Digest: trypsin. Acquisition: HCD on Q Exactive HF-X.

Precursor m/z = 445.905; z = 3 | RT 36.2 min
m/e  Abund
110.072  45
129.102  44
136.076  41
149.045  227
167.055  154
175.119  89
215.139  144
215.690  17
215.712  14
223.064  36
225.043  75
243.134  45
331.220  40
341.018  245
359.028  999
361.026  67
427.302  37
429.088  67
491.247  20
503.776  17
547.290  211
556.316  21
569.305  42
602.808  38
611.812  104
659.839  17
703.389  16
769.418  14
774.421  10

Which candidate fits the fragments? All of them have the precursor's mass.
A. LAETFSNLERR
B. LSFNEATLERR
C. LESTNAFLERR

C - LESTNAFLERR. Per candidate, the matched b and y ions number 4 for A, 3 for B and 6 for C.

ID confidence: 0.99
What each peak is: y1 = 175.12; a2 = 215.14; b2 = 243.13; y2 = 331.22; y8^2+ = 503.78; y9^2+ = 547.29; y4-NH3 = 556.32; y10-H2O^2+ = 602.81; y10^2+ = 611.81; y5-NH3 = 703.39; y6-NH3 = 774.42